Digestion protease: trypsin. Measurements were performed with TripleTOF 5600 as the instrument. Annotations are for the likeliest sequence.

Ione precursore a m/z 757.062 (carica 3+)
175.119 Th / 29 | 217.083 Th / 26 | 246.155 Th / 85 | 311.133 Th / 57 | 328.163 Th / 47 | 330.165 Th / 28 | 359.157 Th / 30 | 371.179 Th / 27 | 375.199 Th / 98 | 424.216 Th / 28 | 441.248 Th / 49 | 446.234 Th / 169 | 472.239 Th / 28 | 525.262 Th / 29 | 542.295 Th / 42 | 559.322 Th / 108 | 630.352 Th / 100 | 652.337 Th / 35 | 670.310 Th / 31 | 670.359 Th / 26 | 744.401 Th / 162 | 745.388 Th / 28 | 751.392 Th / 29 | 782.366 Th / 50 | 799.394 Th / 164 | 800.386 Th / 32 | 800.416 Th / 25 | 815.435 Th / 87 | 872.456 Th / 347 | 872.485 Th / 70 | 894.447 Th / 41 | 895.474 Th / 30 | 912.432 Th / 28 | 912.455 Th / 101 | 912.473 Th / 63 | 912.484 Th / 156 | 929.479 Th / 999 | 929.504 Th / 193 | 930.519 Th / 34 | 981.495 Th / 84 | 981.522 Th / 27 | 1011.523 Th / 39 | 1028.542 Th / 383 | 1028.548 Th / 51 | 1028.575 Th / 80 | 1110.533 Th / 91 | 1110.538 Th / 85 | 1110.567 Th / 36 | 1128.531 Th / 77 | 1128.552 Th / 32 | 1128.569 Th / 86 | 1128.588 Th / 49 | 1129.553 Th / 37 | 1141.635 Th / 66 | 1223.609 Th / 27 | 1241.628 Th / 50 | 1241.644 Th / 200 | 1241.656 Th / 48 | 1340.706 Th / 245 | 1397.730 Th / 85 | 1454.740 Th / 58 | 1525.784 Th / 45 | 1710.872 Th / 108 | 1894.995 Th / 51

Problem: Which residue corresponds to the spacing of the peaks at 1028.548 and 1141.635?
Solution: The spacing of 113.087 matches leucine or isoleucine (L/I), whose residue mass is 113.084.

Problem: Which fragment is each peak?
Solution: 175.12 is y(1) +R, 246.16 is y(2) +A, 375.20 is y(3) +E, 446.23 is y(4) +A, 559.32 is y(5) +L, 630.35 is y(6) +A, 744.40 is y(7) +N, 815.44 is y(8) +A, 872.46 is y(9) +G, 929.48 is y(10) +G, 1028.55 is y(11) +V, 1141.64 is y(12) +I, 800.42 is y(16)(2+), 328.16 is b(3) +QAQ, 441.25 is b(4) +I, 542.30 is b(5) +T, 670.36 is b(6) +Q, 799.39 is b(7) +E, 912.48 is b(8) +I, 1128.55 is b(10) +SE, 1241.64 is b(11) +I, 1340.71 is b(12) +V, 1397.73 is b(13) +G, 1454.74 is b(14) +G, 1525.78 is b(15) +A, 1710.87 is b(17) +NA, 1895.00 is b(19) +LA, 912.46 is y(10)-NH3, 1011.52 is y(11)-NH3, 311.13 is b(3)-NH3, 424.22 is b(4)-NH3, 525.26 is b(5)-NH3, 652.34 is b(6)-H2O, 782.37 is b(7)-NH3, 981.50 is b(9)-H2O, 1110.54 is b(10)-H2O, 1223.61 is b(11)-H2O, 751.39 is precursor-NH3(3+), 217.08 is int(SE), 330.17 is int(EIS), 359.16 is int(TQE), 472.24 is int(ITQE), 800.39 is b(7) 13C, 1129.55 is b(10) 13C

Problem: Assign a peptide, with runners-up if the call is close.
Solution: QAQITQEISEIVGGANALAEAR (near certain)

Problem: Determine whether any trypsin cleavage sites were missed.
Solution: There are none.

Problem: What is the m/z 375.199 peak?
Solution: That's y(3) at m/z 375.199, in other words the last 3 residues (EAR), charge 1+.